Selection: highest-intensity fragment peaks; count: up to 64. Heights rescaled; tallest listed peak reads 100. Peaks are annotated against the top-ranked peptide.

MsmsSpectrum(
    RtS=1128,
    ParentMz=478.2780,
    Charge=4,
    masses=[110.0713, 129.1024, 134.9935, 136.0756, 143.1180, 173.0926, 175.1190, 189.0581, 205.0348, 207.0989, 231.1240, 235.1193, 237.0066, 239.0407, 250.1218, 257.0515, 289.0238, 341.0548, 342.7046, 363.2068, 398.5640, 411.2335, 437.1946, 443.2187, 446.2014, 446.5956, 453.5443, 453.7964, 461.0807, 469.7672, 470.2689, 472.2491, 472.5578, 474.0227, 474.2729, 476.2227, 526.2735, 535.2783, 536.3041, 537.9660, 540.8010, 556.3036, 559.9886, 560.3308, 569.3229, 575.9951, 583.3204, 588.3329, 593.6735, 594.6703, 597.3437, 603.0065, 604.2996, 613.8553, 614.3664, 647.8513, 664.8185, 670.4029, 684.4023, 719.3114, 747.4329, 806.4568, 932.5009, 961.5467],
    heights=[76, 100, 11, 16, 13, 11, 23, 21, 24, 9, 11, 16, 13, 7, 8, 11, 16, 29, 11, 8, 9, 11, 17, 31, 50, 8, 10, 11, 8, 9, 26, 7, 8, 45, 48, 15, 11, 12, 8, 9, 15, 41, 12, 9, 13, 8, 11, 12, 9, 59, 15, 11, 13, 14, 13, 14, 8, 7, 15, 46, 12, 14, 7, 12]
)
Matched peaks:
m/z 175.12: y1 +R
m/z 443.22: y3 +MH
m/z 556.30: y4 +I
m/z 684.40: y5 +K
m/z 342.70: y5^2
m/z 411.23: y6^2 +H
m/z 806.46: y12^2
m/z 537.97: y12^3
m/z 594.67: y14^3 +GL
m/z 961.55: b8
m/z 613.86: b10^2 +KH
m/z 474.02: prec-NH3^4
m/z 110.07: imm. H
m/z 136.08: imm. Y
m/z 474.27: prec-NH3^4 M+1
Match: KGLTYLREKHKIMHR
ID confidence: near certain
Modifications: none
Error: -0.2 ppm
Bond coverage: 8 of 14
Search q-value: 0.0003
Observed mass: 1909.083 Da

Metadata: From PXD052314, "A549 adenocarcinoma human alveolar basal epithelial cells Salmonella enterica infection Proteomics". Organisms in this study: Escherichia coli and Homo sapiens. Sample conditions: strain: A549; material: cells. Data were acquired on peptides that had not been treated with a protease. Fragmentation: HCD; instrument: Orbitrap Exploris 480.